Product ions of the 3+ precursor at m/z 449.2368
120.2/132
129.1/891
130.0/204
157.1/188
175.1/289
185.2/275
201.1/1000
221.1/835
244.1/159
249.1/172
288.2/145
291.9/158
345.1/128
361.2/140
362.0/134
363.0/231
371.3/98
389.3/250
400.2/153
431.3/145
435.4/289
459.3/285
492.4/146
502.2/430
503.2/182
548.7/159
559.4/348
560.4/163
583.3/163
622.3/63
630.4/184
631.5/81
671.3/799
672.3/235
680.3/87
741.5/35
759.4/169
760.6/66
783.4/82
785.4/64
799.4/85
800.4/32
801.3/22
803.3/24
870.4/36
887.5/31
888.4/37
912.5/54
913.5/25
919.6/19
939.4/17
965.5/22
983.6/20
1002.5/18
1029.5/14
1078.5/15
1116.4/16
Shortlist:
1. DLDDQEKLTLR | very high, 99%
Elemental formula: C56H96N16O22
Theoretical neutral mass: 1344.6885 Da
Error: +0.0 ppm
Backbone bonds with an ion: 8 of 10
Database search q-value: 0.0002
Order taken from the database: D1-L2, K7-L8
Fragment matches:
157.1 y1-H2O
175.1 y1
201.1 a2
288.2 y2
371.3 y3-H2O or y6-H2O^2+
389.3 y3
431.3 a4
435.4 y7-H2O^2+
459.3 b4
502.2 y4 or y8^2+
559.4 y9^2+
630.4 y5
631.5 y5 isotope
741.5 y6-H2O
759.4 y6
870.4 y7-NH3
887.5 y7
1002.5 y8

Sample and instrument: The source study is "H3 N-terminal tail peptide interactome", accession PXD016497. Source organism: Xenopus laevis. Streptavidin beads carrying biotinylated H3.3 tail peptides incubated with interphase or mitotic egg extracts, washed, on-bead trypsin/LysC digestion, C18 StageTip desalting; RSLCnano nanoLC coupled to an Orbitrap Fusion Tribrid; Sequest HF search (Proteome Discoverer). Sample conditions: material: egg extract; extract: biotinylated H3.3 N-terminal tail peptide pull-down, streptavidin beads. Protein cleavage by trypsin. Fragmentation: HCD. MS2 resolution: low (0.5 m/z tolerance).